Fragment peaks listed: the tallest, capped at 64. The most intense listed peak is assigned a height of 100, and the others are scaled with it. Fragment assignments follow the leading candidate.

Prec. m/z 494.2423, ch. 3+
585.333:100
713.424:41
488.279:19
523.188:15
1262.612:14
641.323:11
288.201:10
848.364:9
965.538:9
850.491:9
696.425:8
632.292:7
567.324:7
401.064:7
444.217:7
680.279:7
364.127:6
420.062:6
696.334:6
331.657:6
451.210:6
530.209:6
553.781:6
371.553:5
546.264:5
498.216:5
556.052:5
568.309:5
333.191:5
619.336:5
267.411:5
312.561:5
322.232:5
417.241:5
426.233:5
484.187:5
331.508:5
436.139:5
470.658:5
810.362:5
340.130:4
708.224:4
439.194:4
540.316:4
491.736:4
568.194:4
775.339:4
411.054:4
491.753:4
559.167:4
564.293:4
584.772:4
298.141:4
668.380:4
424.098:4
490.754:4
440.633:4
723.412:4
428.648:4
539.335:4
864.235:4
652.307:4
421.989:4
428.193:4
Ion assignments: 288.201 y2 | 417.241 y3 | 488.279 y4 | 585.333 y5 | 713.424 y6 | 850.491 y7 | 567.324 y5-H2O | 568.309 y5-NH3 | 1262.612 y10-H2O | 696.334 y11-H2O++ | 426.233 int. KPAE
Interpretation: AEWEDHKPAEIR [99%]
Chemical formula: C65H97N19O21 | Monoisotopic mass: 1479.7106 Da | Explained intensity: 44% | Source protein: Granulins-like isoform X1 (LOC113042704, A0A6P6JAU8) | Stretches of unproven order: A1-D5, I11-R12

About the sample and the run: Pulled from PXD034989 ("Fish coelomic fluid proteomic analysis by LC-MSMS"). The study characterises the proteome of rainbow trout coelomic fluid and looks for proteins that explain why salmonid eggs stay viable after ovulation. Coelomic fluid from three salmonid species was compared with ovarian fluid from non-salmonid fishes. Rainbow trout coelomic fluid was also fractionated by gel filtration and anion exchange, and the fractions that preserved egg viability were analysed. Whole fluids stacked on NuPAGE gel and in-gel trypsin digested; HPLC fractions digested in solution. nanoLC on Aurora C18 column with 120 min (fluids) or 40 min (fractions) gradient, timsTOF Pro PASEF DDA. Cleavage enzyme: trypsin. Instrument for these spectra: timsTOF Pro.